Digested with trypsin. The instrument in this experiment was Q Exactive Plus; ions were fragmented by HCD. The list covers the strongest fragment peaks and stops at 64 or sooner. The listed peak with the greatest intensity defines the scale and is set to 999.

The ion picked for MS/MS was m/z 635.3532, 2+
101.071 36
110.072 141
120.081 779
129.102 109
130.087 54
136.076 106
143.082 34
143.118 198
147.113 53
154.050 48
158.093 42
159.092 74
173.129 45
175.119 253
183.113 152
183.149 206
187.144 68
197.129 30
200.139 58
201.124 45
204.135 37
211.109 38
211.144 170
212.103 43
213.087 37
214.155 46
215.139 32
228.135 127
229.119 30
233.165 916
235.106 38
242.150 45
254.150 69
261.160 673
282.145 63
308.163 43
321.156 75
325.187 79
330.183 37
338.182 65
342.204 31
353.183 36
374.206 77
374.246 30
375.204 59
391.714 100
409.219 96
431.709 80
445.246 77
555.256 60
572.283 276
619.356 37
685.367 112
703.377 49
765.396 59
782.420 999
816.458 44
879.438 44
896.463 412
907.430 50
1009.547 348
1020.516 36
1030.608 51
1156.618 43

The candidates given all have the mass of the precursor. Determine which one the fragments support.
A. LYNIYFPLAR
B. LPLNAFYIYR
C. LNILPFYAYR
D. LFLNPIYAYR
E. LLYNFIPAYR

LFLNPIYAYR, choice D. The b and y ion matches total 2 for A, 4 for B, 6 for C, 12 for D and 5 for E.

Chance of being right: 0.99
Fragment ions: 120.081: F immonium, 136.076: Y immonium, 158.093: y(1)-NH3, 175.119: y(1), 183.149: internal PI-CO, 200.139: internal LN-CO, 211.144: internal PI, 212.103: internal NP, 228.135: internal LN, 233.165: a(2), 235.106: internal YA, 261.160: b(2), 321.156: y(2)-NH3, 325.187: internal LNP, 338.182: y(2), 374.206: internal PIY, 374.246: b(3), 375.204: internal FLN, 391.714: y(6)++, 409.219: y(3), 445.246: internal PIYA, 555.256: y(4)-NH3, 572.283: y(4), 685.367: y(5), 765.396: y(6)-NH3, 782.420: y(6), 879.438: y(7)-NH3, 896.463: y(7), 1009.547: y(8), 1156.618: y(9)